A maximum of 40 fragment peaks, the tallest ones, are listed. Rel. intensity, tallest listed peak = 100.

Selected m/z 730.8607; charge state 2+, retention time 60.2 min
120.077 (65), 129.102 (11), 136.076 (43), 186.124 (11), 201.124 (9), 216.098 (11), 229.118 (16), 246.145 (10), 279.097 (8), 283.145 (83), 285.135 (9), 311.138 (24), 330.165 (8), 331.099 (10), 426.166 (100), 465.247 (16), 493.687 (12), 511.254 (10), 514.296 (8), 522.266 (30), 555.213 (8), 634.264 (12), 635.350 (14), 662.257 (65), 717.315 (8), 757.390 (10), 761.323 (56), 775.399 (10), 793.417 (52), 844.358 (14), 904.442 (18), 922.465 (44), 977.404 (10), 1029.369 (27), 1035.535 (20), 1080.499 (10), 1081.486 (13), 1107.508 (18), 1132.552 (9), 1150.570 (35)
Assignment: FYDIEGTLGKGNF
Match confidence: 99%
Theoretical neutral mass: 1459.6983 Da | Precursor error: +5.8 ppm | Matched intensity: 56% | Cleavages seen: 7 of 12 | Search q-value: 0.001 | Taxon: Homo sapiens | Neutral mass: 1459.707 Da | Residues the ladder does not order: F1-Y2, G6-T7, K10-F13
Assignments: 465.247 y4 | 522.266 y5 | 635.350 y6 | 793.417 y8 | 922.465 y9 | 1035.535 y10 | 1150.570 y11 | 311.138 b2 | 426.166 b3 | 904.442 y9-H2O | 1132.552 y11-H2O | 283.145 a2 | 186.124 internal GK | 201.124 internal DI-CO | 229.118 internal DI | 279.097 internal YD | 136.076 immonium Y

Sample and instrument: This one is from Homo sapiens. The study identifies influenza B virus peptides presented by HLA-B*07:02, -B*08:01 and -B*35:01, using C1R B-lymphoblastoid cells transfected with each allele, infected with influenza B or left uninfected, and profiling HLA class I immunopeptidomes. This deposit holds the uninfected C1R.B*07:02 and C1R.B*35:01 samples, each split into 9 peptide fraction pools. Sample conditions: strain: C1R.B*35:01; material: B-lymphoblastoid cells; genotype: transfected with HLA-B*35:01; treatment: uninfected; extract: HLA class I peptides immunopurified with W6/32 antibody; fraction: pool 6. The peptides went into the measurement without being digested by a protease. The data come from Q Exactive.